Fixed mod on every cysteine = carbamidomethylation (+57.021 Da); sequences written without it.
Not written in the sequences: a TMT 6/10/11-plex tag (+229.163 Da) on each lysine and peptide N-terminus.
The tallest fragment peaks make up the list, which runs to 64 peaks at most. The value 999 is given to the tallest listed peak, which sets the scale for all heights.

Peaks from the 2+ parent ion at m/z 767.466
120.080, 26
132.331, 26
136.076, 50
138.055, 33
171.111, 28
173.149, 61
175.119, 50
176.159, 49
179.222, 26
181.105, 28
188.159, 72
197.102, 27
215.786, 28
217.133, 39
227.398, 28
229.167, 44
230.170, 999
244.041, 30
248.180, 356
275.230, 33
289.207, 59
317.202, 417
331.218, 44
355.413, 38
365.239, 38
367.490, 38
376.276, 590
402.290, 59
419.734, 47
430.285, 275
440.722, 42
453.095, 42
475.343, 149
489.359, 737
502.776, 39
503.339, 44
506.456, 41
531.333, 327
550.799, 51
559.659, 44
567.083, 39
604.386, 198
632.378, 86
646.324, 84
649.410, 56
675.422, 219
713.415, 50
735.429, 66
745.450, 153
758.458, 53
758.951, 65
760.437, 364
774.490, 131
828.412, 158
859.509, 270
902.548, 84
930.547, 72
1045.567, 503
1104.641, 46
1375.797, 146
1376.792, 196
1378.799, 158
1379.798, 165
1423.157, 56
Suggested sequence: SLTTQVADLK
Match probability: 99%
Modified residues: only the fixed ones; Explained intensity: 66%; Cleavages seen: 9 of 9; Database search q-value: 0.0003; Taxon: Homo sapiens; Measured neutral mass: 1532.917 Da; Order not fixed by the main ion series: none
Fragment matches: 171.111 [internal VA], 230.170 [tag ion], 289.207 [a1], 317.202 [b1], 376.276 [y1], 402.290 [a2], 430.285 [b2], 489.359 [y2], 503.339 [a3], 531.333 [b3], 604.386 [y3], 632.378 [b4], 675.422 [y4], 758.458 [precursor-H2O(2+)], 758.951 [precursor-NH3(2+)], 760.437 [b5], 774.490 [y5], 859.509 [b6], 902.548 [y6], 930.547 [b7], 1045.567 [b8], 1104.641 [y8]

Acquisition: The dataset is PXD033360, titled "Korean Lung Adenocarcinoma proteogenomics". Biological source: Homo sapiens. Experimental condition: material: lung tissue; clinical group: never-smoker lung adenocarcinoma without EGFR or ALK alteration; extract: tryptic peptides, high-pH reversed-phase fraction, global proteome; fraction: 5. The peptides come from proteins digested with trypsin. The spectra come from Q Exactive, and fragmentation was by HCD.